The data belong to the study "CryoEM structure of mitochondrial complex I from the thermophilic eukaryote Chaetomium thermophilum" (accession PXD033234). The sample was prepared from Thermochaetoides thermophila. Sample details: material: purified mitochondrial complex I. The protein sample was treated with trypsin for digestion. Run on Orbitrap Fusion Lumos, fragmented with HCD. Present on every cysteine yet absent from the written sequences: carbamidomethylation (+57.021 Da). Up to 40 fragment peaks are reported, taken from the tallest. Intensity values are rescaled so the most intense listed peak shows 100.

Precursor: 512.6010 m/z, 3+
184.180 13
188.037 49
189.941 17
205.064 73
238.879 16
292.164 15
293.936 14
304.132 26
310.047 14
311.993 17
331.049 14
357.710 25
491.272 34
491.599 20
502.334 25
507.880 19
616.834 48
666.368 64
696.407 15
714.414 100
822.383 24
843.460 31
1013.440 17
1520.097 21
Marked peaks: b_2 (205.064) | b_3 (304.132) | y_7++ (357.710) | y_5 (502.334) | y_11++ (616.834) | y_12++ (666.368) | y_7-H2O (696.407) | y_7 (714.414) | b_7 (822.383) | y_8 (843.460)
Suggested sequence: GM[Oxidation]VFNKEPDGAVKK
Certainty: strong
Modifications: oxidation on M2 | Mass error: -0.1 ppm | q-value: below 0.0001 | Protein: T-complex protein 1 subunit theta-like protein (CTHT_0026160, G0S6B5) | Residues: 220-233 | Species: Chaetomium thermophilum | Precursor neutral mass: 1534.781 Da